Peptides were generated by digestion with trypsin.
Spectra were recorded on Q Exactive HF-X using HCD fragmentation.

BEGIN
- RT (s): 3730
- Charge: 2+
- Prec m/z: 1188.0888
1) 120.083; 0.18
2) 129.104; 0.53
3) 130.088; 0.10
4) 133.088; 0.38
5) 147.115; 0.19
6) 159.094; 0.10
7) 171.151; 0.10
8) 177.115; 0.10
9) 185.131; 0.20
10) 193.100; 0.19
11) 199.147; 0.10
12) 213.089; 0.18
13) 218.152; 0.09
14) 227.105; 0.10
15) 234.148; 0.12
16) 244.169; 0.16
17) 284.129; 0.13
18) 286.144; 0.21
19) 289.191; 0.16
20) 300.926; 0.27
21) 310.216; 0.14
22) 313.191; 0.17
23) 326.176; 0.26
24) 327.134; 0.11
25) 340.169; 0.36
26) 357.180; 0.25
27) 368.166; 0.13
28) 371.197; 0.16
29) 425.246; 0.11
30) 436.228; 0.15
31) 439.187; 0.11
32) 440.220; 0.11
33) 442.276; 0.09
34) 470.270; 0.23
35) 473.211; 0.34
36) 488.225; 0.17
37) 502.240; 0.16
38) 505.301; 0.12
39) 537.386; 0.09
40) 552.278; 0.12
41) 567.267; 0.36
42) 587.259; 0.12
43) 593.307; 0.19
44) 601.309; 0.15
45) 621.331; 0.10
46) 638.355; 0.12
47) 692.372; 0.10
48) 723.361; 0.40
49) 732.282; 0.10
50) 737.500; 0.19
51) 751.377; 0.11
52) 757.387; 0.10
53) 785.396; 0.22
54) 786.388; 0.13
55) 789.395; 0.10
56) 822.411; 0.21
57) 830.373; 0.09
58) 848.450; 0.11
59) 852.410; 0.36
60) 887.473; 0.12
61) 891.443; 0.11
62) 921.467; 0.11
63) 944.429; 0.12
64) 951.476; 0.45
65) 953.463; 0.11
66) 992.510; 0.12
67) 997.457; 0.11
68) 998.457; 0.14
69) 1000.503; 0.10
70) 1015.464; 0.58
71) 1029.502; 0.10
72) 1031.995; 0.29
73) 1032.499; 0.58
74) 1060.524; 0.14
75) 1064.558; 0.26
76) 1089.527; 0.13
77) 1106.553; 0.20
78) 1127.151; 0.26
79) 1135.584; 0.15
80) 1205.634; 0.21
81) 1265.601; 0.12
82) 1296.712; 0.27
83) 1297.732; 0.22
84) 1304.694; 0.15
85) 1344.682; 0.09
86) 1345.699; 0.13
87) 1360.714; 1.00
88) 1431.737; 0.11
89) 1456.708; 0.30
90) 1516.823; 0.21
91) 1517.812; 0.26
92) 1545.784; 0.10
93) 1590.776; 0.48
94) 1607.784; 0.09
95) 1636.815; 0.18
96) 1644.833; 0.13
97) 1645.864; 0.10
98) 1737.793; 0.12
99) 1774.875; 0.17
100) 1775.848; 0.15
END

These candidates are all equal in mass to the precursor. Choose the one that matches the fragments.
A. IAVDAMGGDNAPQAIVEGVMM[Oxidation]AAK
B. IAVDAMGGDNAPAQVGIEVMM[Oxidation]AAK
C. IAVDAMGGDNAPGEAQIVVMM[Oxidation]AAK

Choose A, IAVDAMGGDNAPQAIVEGVMM[Oxidation]AAK.

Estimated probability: 98%
Identified fragments: 147.115 = y_1+ | 218.152 = y_2+ | 289.191 = y_3+ | 436.228 = y_4+ | 567.267 = y_5+ | 723.361 = y_7+ | 852.410 = y_8+ | 951.476 = y_9+ | 1064.558 = y_10+ | 1135.584 = y_11+ | 1360.714 = y_13+ | 1431.737 = y_14+ | 1545.784 = y_15+ | 1774.875 = y_18+ | 953.463 = y_19++ | 185.131 = b_2+ | 470.270 = b_5+ | 601.309 = b_6+ | 830.373 = b_9+ | 944.429 = b_10+ | 1015.464 = b_11+ | 129.104 = y_1-H2O+ | 130.088 = y_1-NH3+ | 887.473 = y_9-CH4SO+ | 1296.712 = y_13-CH4SO+ | 822.411 = y_16-NH3++ | 997.457 = b_11-H2O+ | 286.144 = int. AVD | 313.191 = int. QAI | 357.180 = int. AVDA | 638.355 = int. PQAIVE